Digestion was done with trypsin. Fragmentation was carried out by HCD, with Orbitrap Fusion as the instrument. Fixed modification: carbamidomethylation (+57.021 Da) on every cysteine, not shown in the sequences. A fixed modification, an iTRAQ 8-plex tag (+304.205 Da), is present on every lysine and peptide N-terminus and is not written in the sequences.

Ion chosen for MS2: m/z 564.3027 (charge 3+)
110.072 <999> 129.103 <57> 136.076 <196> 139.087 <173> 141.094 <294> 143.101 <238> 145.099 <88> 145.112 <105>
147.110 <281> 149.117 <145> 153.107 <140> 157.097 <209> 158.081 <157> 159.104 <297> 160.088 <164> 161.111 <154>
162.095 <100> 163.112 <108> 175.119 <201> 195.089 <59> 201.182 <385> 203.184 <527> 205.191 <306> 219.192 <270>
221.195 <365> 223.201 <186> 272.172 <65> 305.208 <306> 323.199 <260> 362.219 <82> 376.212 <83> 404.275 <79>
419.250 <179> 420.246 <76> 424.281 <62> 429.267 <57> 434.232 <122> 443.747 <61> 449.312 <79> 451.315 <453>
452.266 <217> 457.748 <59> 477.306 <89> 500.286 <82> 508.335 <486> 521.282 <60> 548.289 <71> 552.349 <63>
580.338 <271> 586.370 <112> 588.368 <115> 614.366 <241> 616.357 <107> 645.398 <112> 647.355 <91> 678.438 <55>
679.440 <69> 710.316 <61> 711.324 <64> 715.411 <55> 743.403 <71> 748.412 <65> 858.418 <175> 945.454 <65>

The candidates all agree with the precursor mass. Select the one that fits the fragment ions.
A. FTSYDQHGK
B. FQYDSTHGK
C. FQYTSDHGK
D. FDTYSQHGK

B, which is FQYDSTHGK.

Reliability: confident
Matched peaks: 110.072 -> imm H, 136.076 -> imm Y, 305.208 -> tag ion, 323.199 -> y3++, 424.281 -> a1, 451.315 -> y1, 508.335 -> y2, 552.349 -> a2, 580.338 -> b2, 645.398 -> y3, 715.411 -> a3, 743.403 -> b3, 858.418 -> b4, 945.454 -> b5